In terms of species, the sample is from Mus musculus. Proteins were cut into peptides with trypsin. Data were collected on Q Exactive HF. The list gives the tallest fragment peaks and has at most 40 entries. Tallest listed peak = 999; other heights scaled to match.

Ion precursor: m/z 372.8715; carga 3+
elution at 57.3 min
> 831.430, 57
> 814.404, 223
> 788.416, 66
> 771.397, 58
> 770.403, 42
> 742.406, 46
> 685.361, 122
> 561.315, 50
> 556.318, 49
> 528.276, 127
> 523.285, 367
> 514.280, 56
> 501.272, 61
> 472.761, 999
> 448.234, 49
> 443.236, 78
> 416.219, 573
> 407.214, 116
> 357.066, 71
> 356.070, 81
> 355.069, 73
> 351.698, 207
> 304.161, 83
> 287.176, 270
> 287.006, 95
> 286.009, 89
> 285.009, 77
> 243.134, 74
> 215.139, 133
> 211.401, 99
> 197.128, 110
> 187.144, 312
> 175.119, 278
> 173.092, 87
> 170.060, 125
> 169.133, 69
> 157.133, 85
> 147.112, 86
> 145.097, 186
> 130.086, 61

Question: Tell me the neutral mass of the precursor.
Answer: By the relation M = (m/z − 1.00728) × 3, M is 1115.593 Da.

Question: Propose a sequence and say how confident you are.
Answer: ATIEELRER - confident

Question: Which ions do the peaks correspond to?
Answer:
145.097 a2
173.092 b2
175.119 y1
187.144 TI-28 internal
197.128 TI-18 internal
215.139 TI internal
243.134 IE internal
287.176 y4^2
304.161 y2
351.698 y5^2
407.214 y6-18^2
416.219 y6^2
443.236 y3-17
472.761 y7^2
514.280 y8-18^2
523.285 y8^2
528.276 EELR internal
556.318 y4-17
685.361 y5-17
814.404 y6-17
831.430 y6

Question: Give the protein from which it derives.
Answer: E3 ubiquitin-protein ligase UHRF2 (Uhrf2, Q7TMI3), residues 23 to 31.

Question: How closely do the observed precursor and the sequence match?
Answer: Calculated m/z 372.8718 implies an error of -0.7 ppm.

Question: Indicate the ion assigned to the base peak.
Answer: The signal at m/z 472.761 is annotated y7^2: the last 7 residues (IEELRER), charge 2+.

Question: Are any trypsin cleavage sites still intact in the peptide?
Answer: The peptide has 1, after R7.